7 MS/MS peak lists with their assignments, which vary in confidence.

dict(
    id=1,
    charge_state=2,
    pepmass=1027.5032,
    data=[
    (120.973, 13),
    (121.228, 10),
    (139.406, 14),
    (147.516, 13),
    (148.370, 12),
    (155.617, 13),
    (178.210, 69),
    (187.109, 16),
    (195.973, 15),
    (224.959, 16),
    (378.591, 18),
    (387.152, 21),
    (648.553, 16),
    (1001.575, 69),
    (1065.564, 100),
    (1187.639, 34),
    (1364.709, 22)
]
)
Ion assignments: 1065.56: y9, 1364.71: y12 +LAD, 387.15: b4, 187.11: a2
Sequences that fit:
1) DVGDTTTLADPSIVDM(ox)LFK | possible

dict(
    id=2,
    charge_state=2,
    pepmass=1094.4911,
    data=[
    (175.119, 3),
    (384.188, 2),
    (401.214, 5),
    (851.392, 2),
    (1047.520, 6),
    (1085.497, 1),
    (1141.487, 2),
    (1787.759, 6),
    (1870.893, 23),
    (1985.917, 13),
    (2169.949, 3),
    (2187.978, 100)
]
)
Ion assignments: 175.12: y1 +R, 401.21: y3 +PE, 851.39: y7, 1047.52: y9 +PV, 1870.89: y16, 1985.92: y17 +D, 1141.49: b10, 1787.76: b16, 384.19: y3-NH3, 1085.50: precursor-H2O++, 2187.98: precursor
Sequences that fit:
1) SDDGGFMQFRPVGYTEPER | probable

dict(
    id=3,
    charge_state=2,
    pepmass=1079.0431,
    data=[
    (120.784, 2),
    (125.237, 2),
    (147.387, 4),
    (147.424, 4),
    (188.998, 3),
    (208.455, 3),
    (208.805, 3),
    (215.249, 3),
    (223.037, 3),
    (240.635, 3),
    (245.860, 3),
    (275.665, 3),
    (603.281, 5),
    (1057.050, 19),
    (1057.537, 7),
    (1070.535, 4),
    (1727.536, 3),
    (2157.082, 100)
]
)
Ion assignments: 603.28: y5, 1057.54: b10, 1070.54: precursor-NH3++, 2157.08: precursor
Sequences that fit:
1) TPRPNASPHVPAITDGQENR | possible

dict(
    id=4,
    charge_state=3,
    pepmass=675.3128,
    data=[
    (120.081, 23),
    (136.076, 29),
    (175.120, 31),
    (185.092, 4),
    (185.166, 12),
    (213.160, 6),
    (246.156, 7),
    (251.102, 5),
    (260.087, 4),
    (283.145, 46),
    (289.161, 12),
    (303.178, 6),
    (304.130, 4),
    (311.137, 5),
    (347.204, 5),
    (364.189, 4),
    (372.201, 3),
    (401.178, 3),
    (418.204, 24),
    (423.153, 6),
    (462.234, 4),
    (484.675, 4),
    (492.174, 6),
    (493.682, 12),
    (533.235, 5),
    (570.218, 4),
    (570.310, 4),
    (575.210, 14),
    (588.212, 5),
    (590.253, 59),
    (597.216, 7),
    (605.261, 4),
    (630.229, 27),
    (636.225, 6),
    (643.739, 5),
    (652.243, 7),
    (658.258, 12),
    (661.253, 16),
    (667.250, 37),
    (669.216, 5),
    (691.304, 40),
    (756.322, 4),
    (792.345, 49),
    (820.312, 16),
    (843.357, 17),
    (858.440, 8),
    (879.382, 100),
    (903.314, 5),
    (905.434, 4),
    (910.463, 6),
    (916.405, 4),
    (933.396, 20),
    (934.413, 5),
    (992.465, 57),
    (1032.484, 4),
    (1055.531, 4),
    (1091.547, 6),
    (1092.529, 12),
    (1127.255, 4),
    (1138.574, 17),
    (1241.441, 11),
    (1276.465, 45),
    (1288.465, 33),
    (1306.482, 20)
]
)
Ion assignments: 175.12: y1 +R, 289.16: y2 +N, 418.20: y3 +E, 533.24: y4 +D, 590.25: y5 +G, 691.30: y6 +T, 792.35: y7 +T, 879.38: y8 +S, 992.47: y9 +L, 1091.55: y10 +V, 311.14: b2 +FY, 570.22: b5 +SGD, 820.31: b7 +SY, 933.40: b8 +I, 1032.48: b9 +V, 401.18: y3-NH3, 283.15: a2, 185.17: IV-CO internal, 213.16: IV internal, 251.10: YS internal, 260.09: SGD internal, 364.19: SYI internal, 423.15: YSGD internal, 120.08: imm(F), 136.08: imm(Y)
Sequences that fit:
1) FYSGDSYIVLSTTGDENR | confident

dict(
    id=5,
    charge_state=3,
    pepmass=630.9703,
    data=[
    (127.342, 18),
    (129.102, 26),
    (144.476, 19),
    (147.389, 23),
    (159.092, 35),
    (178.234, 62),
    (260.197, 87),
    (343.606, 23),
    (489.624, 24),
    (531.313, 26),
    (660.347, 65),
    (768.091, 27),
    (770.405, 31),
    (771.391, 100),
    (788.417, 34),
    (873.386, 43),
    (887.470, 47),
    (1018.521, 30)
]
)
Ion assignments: 260.20: y2 +IK, 531.31: y5 +GVD, 660.35: y6 +E, 788.42: y7 +Q, 887.47: y8 +V, 1018.52: y9 +M, 873.39: b7, 129.10: y1-H2O, 770.41: y7-H2O, 771.39: y7-NH3, 159.09: imm(W)
Sequences that fit:
1) EMSPLWEMVQEGVDIK | probable

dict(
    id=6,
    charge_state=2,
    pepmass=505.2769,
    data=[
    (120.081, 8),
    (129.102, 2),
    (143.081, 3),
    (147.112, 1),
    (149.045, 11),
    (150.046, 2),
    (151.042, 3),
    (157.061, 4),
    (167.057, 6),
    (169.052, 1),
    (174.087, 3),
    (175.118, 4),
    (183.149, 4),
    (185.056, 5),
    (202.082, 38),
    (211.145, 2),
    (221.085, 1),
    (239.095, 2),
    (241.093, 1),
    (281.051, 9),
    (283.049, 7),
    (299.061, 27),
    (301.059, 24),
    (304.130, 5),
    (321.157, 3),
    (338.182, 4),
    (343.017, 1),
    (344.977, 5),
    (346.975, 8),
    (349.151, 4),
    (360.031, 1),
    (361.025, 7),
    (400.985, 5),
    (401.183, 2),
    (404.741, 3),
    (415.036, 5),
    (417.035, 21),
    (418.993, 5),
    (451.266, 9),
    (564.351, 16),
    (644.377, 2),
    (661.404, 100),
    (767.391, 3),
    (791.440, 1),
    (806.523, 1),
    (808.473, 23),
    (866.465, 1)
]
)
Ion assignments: 175.12: y1 +R, 338.18: y2 +Y, 451.27: y3 +L, 564.35: y4 +I, 661.40: y5 +P, 808.47: y6 +F, 404.74: y6++, 202.08: b2 +SN, 349.15: b3 +F, 644.38: y5-NH3, 791.44: y6-NH3, 185.06: b2-NH3, 174.09: a2, 321.16: a3, 183.15: PI-CO internal, 211.15: PI internal, 120.08: imm(F)
Sequences that fit:
1) SNFPILYR | confident

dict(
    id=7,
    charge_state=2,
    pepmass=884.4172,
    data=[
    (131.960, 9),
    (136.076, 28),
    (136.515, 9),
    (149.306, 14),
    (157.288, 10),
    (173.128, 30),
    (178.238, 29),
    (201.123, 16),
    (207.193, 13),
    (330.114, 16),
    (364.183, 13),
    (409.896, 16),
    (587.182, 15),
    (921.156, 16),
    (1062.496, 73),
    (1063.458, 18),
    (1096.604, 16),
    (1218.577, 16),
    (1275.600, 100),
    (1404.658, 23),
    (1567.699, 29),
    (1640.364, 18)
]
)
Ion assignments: 1062.50: y8, 1218.58: y10 +GV, 1275.60: y11 +G, 1404.66: y12 +E, 1567.70: y13 +Y, 201.12: b2 +SI, 364.18: b3 +Y, 173.13: a2, 136.08: imm(Y)
Sequences that fit:
1) SIYEGGVSELYYTMR | probable

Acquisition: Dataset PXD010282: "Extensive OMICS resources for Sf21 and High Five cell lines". Species in the dataset: Spodoptera frugiperda and Trichoplusia ni. For digestion, trypsin was used. These are deconvoluted peaks, so an ion of higher charge, the precursor included, can appear at its 1+ m/z.